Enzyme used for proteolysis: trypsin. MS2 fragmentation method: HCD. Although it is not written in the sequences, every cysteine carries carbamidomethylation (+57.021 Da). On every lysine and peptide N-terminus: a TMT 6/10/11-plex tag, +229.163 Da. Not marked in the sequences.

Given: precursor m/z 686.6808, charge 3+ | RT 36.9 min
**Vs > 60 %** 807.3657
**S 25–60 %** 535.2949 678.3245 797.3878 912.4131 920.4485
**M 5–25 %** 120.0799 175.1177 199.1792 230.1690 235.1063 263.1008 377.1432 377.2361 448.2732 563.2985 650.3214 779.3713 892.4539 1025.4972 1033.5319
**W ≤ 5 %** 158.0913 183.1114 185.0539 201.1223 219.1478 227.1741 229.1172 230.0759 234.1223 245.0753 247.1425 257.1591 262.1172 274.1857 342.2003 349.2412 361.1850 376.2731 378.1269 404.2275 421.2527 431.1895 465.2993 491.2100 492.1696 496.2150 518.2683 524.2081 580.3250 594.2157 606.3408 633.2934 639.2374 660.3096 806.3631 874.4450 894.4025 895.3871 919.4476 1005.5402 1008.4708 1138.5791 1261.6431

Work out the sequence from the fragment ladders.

The precursor is at m/z 686.6808, its charge is 3+, and its neutral mass is 2057.021 Da.

Stepping through the y ions from the C-terminus, beginning from water plus a proton (19.018):
y1 175.1177: +156.0999 = R
y2 274.1857: +99.0680 = V
y3 421.2527: +147.0670 = F
y4 535.2949: +114.0422 = N
y5 650.3214: +115.0265 = D
y6 797.3878: +147.0664 = F
y7 912.4131: +115.0253 = D
y8 1025.4972: +113.0841 = L/I
y9 1138.5791: +113.0819 = L/I
Gap between the last y ion and the whole peptide (MH+): 919.45 = a gap, not read here

b series, reading in from the N-terminus, initial value a proton (1.007):
b1 377.2361: +376.2288 = F with the terminal +229.16
b2 448.2732: +71.0371 = A
b3 563.2985: +115.0253 = D
b4 678.3245: +115.0260 = D
b5 807.3657: +129.0412 = E
b6 920.4485: +113.0828 = L/I
b7 1033.5319: +113.0834 = L/I
b9 1261.6431: +228.1112 = a gap that fits D + L/I, or E + V, or M + P (order open)

Match = FADDELIIDFDNFVR, mass (calc.) = 2057.031 Da. Note that the steps do not separate L from I.

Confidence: near certain
Assignments: {"Imm-F": 120.0799, "y1-NH3": 158.0913, "y1": 175.1177, "int(LI-CO)": 199.1792, "int(ID-CO)": 201.1223, "int(FV-CO)": 219.1478, "int(LI)": 227.1741, "int(ID)": 229.1172, "int(DN)": 230.0759, "tag ion": 230.1690, "int(NF-CO)": 234.1223, "int(DF-CO)": 235.1063, "int(DE)": 245.0753, "int(FV)": 247.1425, "y2-NH3": 257.1591, "int(NF)": 262.1172, "int(DF)": 263.1008, "y2": 274.1857, "int(IID)": 342.2003, "a1": 349.2412, "int(NFV)": 361.1850, "int(FDN)": 377.1432, "b1": 377.2361, "int(DFD)": 378.1269, "y3-NH3": 404.2275, "y3": 421.2527, "b2": 448.2732, "int(IDFD)": 491.2100, "int(DFDN)": 492.1696, "y4-NH3": 518.2683, "int(FDNF)": 524.2081, "y4": 535.2949, "b3": 563.2985, "y5-NH3": 633.2934, "y5": 650.3214, "b4-H2O": 660.3096, "b4": 678.3245, "y6-H2O": 779.3713, "y6": 797.3878, "b5": 807.3657, "a6": 892.4539, "y7-H2O": 894.4025, "y7-NH3": 895.3871, "y7": 912.4131, "b6": 920.4485, "a7": 1005.5402, "y8-NH3": 1008.4708, "y8": 1025.4972, "b7": 1033.5319, "y9": 1138.5791, "b9": 1261.6431}